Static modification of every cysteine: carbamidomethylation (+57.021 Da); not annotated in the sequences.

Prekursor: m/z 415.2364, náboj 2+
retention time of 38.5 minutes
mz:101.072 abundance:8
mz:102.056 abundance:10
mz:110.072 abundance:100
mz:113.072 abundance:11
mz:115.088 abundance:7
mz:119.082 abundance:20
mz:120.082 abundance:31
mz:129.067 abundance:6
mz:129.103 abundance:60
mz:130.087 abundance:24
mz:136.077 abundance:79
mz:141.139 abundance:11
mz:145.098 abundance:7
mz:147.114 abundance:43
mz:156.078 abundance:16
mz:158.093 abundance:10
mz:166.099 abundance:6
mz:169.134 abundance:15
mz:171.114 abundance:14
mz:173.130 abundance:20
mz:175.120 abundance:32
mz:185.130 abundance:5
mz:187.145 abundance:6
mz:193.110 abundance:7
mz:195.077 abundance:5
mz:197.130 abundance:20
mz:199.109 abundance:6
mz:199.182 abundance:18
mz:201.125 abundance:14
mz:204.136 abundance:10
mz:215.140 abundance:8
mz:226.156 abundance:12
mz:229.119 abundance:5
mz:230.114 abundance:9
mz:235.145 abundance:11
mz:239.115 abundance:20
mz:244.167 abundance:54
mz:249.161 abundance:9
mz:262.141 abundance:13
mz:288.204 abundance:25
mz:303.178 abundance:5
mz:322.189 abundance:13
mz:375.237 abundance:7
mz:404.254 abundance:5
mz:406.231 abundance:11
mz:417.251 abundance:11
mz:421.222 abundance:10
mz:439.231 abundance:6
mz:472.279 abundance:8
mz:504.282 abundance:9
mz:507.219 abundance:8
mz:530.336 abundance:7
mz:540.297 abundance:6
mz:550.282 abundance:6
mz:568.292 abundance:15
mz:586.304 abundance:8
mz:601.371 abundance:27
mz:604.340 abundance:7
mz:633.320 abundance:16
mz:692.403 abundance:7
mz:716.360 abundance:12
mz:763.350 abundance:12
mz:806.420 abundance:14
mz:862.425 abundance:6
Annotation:
y1 147.114
y2 244.167
y6 692.403
b2 239.115
b4 439.231
b5 586.304
y1-H2O 129.103
y1-NH3 130.087
y2-H2O 226.156
b4-H2O 421.222
b5-H2O 568.292
parent-H2O^2 406.231
H immonium 110.072
F immonium 120.082
Peptide matches:
* HTLSFPK: 0.90
Mods: none | Calculated monoisotopic mass: 828.4494 Da | Precursor error: +10.7 ppm | Matched intensity: 39% | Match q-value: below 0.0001 | Organism: Candida albicans | Neutral mass: 828.458 Da | Order not shown by the fragments: L3-S4

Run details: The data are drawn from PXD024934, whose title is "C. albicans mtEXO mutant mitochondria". Sample source (organism): Candida albicans. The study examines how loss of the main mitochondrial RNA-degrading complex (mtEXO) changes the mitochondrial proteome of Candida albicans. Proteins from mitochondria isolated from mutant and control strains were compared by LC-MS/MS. Recorded for this sample: material: isolated mitochondria; extract: FASP trypsin digest. Proteins were cut into peptides with trypsin. Spectra were acquired by HCD fragmentation; the instrument was LTQ Orbitrap Elite.